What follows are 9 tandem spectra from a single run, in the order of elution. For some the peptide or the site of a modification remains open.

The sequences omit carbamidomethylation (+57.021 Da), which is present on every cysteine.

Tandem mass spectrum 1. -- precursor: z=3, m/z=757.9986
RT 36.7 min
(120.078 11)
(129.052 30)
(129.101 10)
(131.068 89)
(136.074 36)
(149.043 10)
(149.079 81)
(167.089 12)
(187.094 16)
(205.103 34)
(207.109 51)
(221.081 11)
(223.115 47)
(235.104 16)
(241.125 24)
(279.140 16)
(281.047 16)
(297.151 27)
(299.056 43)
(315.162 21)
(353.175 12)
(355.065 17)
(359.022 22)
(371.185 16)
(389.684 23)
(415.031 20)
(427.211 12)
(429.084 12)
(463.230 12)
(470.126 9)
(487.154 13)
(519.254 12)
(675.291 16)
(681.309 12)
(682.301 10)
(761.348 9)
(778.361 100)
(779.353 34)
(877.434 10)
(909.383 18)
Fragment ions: [(681.309, "y6"), (778.361, "y7"), (389.684, "y7^2"), (877.434, "y8"), (235.104, "b2"), (909.383, "b9"), (129.101, "y1-H2O"), (207.109, "a2"), (297.151, "internal GKE-H2O"), (315.162, "internal GKE"), (487.154, "internal PNCD"), (120.078, "immonium F"), (136.074, "immonium Y")]
Rank 1: AYGSGKEDTPNCDVPGFENSK
Confidence: strong, 90%

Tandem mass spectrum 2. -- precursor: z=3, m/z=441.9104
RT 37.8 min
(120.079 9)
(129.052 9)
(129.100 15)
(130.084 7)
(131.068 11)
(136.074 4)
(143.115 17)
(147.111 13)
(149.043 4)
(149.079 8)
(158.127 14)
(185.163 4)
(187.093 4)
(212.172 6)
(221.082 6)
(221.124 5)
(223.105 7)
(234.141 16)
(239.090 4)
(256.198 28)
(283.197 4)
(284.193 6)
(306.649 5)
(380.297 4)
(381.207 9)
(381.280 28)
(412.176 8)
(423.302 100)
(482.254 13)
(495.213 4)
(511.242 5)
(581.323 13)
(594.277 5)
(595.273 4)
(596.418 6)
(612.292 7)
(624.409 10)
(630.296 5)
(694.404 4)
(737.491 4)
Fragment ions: [(147.111, "y1"), (234.141, "y2"), (381.207, "y3"), (482.254, "y4"), (581.323, "y5"), (694.404, "y6"), (630.296, "b6"), (129.100, "y1-H2O"), (130.084, "y1-NH3"), (149.079, "b3-H2O^2"), (412.176, "b4-H2O"), (511.242, "b5-H2O"), (612.292, "b6-H2O"), (306.649, "b6-H2O^2"), (120.079, "immonium F")]
Rank 1: EGKDVTIVTFSK
Confidence: very strong, 99%

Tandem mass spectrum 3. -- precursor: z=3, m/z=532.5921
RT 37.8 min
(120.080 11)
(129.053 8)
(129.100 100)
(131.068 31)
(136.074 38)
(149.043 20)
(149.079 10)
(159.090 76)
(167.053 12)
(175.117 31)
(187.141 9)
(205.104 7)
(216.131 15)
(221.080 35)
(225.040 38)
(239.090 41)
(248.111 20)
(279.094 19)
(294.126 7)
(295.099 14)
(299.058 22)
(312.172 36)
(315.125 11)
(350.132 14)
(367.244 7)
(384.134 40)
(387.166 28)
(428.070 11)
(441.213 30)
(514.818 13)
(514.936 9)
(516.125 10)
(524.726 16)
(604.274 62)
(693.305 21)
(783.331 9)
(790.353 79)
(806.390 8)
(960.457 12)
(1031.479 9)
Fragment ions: [(175.117, "y1"), (312.172, "y2"), (441.213, "y3"), (604.274, "y4"), (790.353, "y5"), (960.457, "y7"), (1031.479, "y8"), (216.131, "b2"), (693.305, "b7"), (806.390, "b8"), (294.126, "y4-NH3^2"), (387.166, "y5-NH3^2"), (279.094, "internal YD"), (315.125, "internal DAAG"), (136.074, "immonium Y"), (159.090, "immonium W")]
Rank 1: SKYDAAGIWYEHR
Confidence: very strong, 99%

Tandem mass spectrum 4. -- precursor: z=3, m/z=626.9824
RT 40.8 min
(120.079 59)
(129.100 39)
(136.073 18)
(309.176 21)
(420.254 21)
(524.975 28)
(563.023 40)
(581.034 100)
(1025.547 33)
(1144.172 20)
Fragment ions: [(129.100, "b2^2"), (420.254, "b3"), (1025.547, "b8"), (120.079, "immonium F"), (136.073, "immonium Y")]
Rank 1: KKYIYTIDDDCFVAK
Confidence: weak, 60%

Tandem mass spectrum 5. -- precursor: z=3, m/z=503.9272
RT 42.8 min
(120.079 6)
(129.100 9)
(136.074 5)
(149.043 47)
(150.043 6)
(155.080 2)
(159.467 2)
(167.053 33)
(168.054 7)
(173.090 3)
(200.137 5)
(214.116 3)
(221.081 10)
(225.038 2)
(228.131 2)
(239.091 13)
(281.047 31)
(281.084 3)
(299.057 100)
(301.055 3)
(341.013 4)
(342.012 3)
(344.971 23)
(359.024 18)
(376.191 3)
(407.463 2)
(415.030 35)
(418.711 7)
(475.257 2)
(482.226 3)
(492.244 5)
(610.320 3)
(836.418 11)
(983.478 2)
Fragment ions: [(482.226, "y4"), (610.320, "y5"), (836.418, "y7"), (418.711, "y7^2"), (983.478, "y8"), (492.244, "y8^2"), (173.090, "a2"), (120.079, "immonium F"), (136.074, "immonium Y")]
Rank 1: EAVNIFPEKGSYR
Confidence: strong, 90%

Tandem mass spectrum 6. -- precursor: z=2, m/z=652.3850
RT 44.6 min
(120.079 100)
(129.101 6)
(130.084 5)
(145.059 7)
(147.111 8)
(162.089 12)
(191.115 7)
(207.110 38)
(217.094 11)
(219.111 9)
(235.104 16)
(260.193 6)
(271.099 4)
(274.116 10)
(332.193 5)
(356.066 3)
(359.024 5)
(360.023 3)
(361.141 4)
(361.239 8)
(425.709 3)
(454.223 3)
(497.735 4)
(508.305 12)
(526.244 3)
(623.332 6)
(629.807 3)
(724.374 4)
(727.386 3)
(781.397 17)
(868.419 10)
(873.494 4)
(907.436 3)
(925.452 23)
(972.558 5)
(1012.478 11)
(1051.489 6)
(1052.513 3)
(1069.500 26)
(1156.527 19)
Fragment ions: [(147.111, "y1"), (873.494, "y7"), (972.558, "y8"), (219.111, "b2"), (332.193, "b3"), (129.101, "y1-H2O"), (130.084, "y1-NH3"), (191.115, "a2"), (120.079, "immonium F")]
Rank 1: AFLVEEQKIVK
Confidence: strong, 90%

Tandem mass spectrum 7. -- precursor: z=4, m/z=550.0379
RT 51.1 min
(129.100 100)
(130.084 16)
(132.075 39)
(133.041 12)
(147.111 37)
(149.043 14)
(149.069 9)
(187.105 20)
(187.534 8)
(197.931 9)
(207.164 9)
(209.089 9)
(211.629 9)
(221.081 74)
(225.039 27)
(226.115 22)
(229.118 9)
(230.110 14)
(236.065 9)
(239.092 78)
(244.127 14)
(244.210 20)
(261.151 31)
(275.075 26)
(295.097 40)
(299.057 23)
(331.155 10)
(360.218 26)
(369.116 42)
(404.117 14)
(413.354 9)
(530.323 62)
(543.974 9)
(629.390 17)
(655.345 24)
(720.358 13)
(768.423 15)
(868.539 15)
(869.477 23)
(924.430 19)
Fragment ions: [(147.111, "y1"), (261.151, "y2"), (360.218, "y3"), (530.323, "y5"), (629.390, "y6"), (275.075, "b2"), (404.117, "b3"), (129.100, "y1-H2O"), (130.084, "y1-NH3"), (244.127, "y2-NH3"), (331.155, "internal DKS"), (133.041, "immonium C(cam)")]
Rank 1: NCELKLDLDKSDHVGLVNK
Confidence: strong, 90%

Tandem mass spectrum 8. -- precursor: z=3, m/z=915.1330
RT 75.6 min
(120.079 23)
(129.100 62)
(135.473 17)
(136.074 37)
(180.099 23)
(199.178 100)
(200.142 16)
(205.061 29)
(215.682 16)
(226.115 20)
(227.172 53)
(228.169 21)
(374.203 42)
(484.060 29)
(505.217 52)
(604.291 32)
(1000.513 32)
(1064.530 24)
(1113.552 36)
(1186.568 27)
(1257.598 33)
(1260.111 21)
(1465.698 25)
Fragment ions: [(505.217, "y4"), (604.291, "y5"), (1000.513, "y9"), (1257.598, "y11"), (1465.698, "y13"), (1113.552, "y20^2"), (227.172, "b2"), (374.203, "b3"), (199.178, "a2"), (205.061, "internal M[Oxidation]G"), (228.169, "internal VK"), (120.079, "immonium F")]
Rank 1: IIM[Oxidation]GSVSSFVIQHAPCPVTVVKDNE
Confidence: strong, 90%

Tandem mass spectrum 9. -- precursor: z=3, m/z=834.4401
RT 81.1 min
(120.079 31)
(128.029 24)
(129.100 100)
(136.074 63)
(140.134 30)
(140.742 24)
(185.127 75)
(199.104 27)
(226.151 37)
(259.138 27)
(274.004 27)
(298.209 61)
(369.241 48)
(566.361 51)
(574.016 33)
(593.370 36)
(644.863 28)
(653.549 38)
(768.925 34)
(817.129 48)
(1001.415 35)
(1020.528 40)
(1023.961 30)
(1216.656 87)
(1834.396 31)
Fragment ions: [(1020.528, "y10"), (1216.656, "y12"), (185.127, "b2"), (298.209, "b3"), (120.079, "immonium F")]
Rank 1: LALALGDENAVSMPVAAAANEAFKK
Confidence: weak, 60%

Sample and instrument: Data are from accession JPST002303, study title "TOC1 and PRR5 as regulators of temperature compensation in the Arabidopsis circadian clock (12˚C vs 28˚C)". Sampled organism(s): Arabidopsis thaliana. Protease used: trypsin. Instrument used: Orbitrap Exploris 480. Fragmentation used: HCD.